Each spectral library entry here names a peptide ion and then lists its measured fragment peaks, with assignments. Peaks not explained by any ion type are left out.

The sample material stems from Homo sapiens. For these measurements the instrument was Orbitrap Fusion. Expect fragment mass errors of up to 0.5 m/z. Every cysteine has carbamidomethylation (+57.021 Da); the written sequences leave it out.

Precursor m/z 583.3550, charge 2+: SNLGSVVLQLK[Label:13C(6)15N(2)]
137.11 <0.14> = y1-H2O;
155.09 <0.15> = y1;
174.06 <0.10> = a2;
185.03 <0.26> = b2-NH3;
202.07 <1.00> = b2;
268.16 <0.19> = y2;
315.18 <0.12> = b3;
355.21 <0.11> = b4-NH3;
378.24 <0.13> = y3-H2O;
379.21 <0.16> = y3-NH3;
396.23 <0.18> = y3;
509.34 <0.31> = y4;
510.29 <0.09> = y4 M+1;
608.43 <0.34> = y5;
640.32 <0.12> = b7-NH3;
707.48 <0.17> = y6;
794.50 <0.19> = y7;
795.50 <0.09> = y7 M+1;
851.51 <0.53> = y8;
852.49 <0.28> = y8 M+1;
964.58 <0.15> = y9;
965.52 <0.11> = y9 M+1
Conf.: firm

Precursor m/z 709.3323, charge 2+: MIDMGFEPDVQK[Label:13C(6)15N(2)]
137.11 <0.12> = y1-H2O;
155.00 <0.06> = y1;
217.07 <1.00> = a2;
245.08 <0.15> = b2;
265.17 <0.07> = y2-H2O;
266.10 <0.13> = y2-NH3;
283.14 <0.12> = y2;
360.12 <0.43> = b3;
361.14 <0.07> = b3 M+1;
382.25 <0.15> = y3;
594.28 <0.63> = y5;
595.32 <0.14> = y5 M+1;
705.31 <0.09> = y6-H2O;
723.31 <0.08> = y6;
870.37 <0.07> = y7;
927.43 <0.26> = y8;
928.39 <0.13> = y8 M+1;
1058.42 <0.12> = y9;
1059.48 <0.07> = y9 M+1;
1173.49 <0.25> = y10;
1174.48 <0.13> = y10 M+1
Conf.: firm

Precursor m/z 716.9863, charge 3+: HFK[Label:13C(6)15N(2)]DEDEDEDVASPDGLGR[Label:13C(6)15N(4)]
185.09 <0.45> = y1;
355.12 <0.19> = y3;
412.18 <0.77> = y4;
512.86 <0.39> = b8^2+;
527.25 <0.25> = y5;
624.26 <0.82> = y6;
625.38 <0.41> = y6 M+1;
634.88 <0.95> = b10^2+;
711.33 <0.80> = y7;
712.46 <0.42> = y7 M+1;
780.21 <0.27> = b6;
782.38 <1.00> = y8;
783.31 <0.47> = y8 M+1;
881.40 <0.28> = y9;
882.40 <0.20> = y9 M+1;
1268.43 <0.25> = b10;
1269.34 <0.21> = b10 M+1
Conf.: firm

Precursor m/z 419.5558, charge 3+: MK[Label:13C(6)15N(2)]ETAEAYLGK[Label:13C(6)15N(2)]
136.10 <1.00> = Imm-Y;
155.09 <0.34> = y1;
194.08 <0.29> = y2-H2O;
212.12 <0.97> = y2;
268.13 <0.10> = b2;
276.13 <0.09> = b5-H2O^2+;
325.21 <0.59> = y3;
397.20 <0.09> = b3;
488.28 <0.23> = y4;
489.25 <0.06> = y4 M+1;
498.24 <0.07> = b4;
559.31 <0.23> = y5;
560.27 <0.07> = y5 M+1;
569.26 <0.07> = b5;
688.36 <0.07> = y6
Conf.: firm

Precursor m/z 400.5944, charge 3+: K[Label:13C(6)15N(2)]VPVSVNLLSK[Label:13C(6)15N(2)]
137.14 <1.00> = y1-H2O;
155.08 <0.39> = y1;
218.16 <0.15> = b2-H2O;
224.10 <0.23> = y2-H2O;
242.16 <0.75> = y2;
341.20 <0.14> = y6^2+;
355.16 <0.45> = y3;
414.22 <0.17> = b8-H2O^2+ or b4-H2O;
432.29 <0.13> = b4;
468.34 <0.17> = y4;
501.30 <0.20> = b5-H2O;
565.33 <0.17> = y5-NH3;
582.37 <0.30> = y5
Conf.: firm